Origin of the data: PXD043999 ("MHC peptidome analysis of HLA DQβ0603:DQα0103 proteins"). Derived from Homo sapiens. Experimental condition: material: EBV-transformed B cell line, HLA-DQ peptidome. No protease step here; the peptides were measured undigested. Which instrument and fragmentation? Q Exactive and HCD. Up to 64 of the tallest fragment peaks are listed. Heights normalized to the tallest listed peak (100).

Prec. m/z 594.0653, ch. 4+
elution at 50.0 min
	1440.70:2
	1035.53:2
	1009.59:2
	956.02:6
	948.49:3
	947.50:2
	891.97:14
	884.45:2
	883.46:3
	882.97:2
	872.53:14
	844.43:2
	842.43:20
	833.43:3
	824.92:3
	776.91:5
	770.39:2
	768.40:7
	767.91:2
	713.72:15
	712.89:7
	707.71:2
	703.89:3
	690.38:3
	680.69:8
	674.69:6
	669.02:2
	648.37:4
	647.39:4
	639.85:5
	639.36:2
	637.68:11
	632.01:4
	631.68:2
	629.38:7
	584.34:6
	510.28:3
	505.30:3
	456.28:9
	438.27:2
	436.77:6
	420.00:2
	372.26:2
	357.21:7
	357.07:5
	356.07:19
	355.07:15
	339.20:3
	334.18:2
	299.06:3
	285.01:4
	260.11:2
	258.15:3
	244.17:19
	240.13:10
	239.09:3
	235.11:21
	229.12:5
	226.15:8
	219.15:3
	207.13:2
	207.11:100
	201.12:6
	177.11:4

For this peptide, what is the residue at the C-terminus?
Lysine, K.

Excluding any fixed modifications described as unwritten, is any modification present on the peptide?
No.

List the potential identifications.
1. SFVEKVMQEQGTHPKFQKPK, probability 99%

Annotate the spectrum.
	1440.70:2 none
	1035.53:2 none
	1009.59:2 y8
	956.02:6 y16++
	948.49:3 none
	947.50:2 y16-NH3++
	891.97:14 y15++
	884.45:2 none
	883.46:3 y15-NH3++
	882.97:2 y15-H2O++
	872.53:14 y7
	844.43:2 none
	842.43:20 y14++
	833.43:3 y14-H2O++
	824.92:3 none
	776.91:5 y13++
	770.39:2 none
	768.40:7 y13-NH3++
	767.91:2 y13-H2O++
	713.72:15 y18+++
	712.89:7 y12++
	707.71:2 none
	703.89:3 y12-H2O++
	690.38:3 b6
	680.69:8 y17+++
	674.69:6 none
	669.02:2 none
	648.37:4 y11++
	647.39:4 y5
	639.85:5 y11-NH3++
	639.36:2 y11-H2O++
	637.68:11 y16+++
	632.01:4 none
	631.68:2 none
	629.38:7 internal PKFQK
	584.34:6 y10++
	510.28:3 none
	505.30:3 y8++
	456.28:9 internal VEKV
	438.27:2 none
	436.77:6 y7++
	420.00:2 none
	372.26:2 y3
	357.21:7 internal VEK
	357.07:5 none
	356.07:19 none
	355.07:15 none
	339.20:3 internal VEK-H2O
	334.18:2 b3
	299.06:3 none
	285.01:4 none
	260.11:2 internal MQ
	258.15:3 internal EK
	244.17:19 y2
	240.13:10 internal EK-H2O
	239.09:3 none
	235.11:21 b2
	229.12:5 internal VE
	226.15:8 y2-H2O
	219.15:3 none
	207.13:2 none
	207.11:100 a2
	201.12:6 internal VE-CO
	177.11:4 none